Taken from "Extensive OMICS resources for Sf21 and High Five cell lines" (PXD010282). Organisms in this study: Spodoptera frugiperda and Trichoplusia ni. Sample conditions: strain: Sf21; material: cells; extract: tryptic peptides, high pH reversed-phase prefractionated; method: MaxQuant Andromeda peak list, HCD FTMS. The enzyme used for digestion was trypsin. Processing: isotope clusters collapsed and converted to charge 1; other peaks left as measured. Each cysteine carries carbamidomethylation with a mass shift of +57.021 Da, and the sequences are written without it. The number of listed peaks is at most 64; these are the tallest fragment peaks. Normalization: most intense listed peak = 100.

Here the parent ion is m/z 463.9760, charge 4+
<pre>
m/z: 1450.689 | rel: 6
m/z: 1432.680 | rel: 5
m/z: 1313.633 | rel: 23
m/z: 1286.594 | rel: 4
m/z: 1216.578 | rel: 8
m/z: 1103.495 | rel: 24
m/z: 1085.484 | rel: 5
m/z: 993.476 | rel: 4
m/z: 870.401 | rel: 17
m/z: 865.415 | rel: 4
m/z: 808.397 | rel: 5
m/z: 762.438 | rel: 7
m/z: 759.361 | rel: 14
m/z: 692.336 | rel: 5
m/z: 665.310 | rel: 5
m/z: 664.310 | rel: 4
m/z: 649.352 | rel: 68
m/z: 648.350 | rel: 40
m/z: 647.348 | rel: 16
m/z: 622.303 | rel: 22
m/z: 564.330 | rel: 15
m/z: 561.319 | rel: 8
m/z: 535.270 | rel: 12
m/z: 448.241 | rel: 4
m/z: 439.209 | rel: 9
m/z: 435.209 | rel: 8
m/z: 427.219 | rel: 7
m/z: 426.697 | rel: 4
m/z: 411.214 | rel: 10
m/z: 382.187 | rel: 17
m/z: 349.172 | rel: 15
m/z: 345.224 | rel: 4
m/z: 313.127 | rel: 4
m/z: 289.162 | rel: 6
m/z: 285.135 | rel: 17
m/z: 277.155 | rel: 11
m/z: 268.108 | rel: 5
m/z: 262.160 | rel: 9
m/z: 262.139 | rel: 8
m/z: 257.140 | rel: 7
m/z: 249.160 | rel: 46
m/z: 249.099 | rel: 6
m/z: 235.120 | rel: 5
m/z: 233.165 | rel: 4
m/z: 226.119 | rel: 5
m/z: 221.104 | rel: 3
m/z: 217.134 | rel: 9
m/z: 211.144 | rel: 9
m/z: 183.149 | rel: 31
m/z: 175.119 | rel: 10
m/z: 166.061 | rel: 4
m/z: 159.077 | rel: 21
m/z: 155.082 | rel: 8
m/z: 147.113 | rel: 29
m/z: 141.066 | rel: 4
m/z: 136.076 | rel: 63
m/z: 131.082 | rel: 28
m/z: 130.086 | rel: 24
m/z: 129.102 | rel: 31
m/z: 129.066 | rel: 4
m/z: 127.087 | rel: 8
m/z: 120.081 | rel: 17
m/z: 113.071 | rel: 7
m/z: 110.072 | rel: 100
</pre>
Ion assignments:
110.072,imm. H
120.081,imm. F
127.087,int. GP-CO
129.102,y1-H2O
130.086,y1-NH3
131.082,a2
141.066,b2-H2O
147.113,y1
155.082,int. GP
159.077,b2
183.149,int. PI-CO
211.144,int. PI
235.120,int. HP
257.140,int. FH-CO
262.139,y2
285.135,int. FH
349.172,y3
382.187,int. PFH
427.219,int. PITD
435.209,y8-H2O²⁺
439.209,int. GPFH
448.241,y4
535.270,y5
622.303,y6
692.336,int. PITDQH
759.361,y7
870.401,y8-NH3
1085.484,y10-H2O
1103.495,y10
1216.578,y11
1313.633,y12
1432.680,y13-H2O
1450.689,y13
Assignment: TGPFHPITDQHSSVSDK [confident]
Elemental formula: C80H121N23O28
Intensity explained: 58%
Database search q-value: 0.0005
Taxon: Spodoptera frugiperda
Residues the ladder does not order: T1-G2, P3-F4, T8-Q10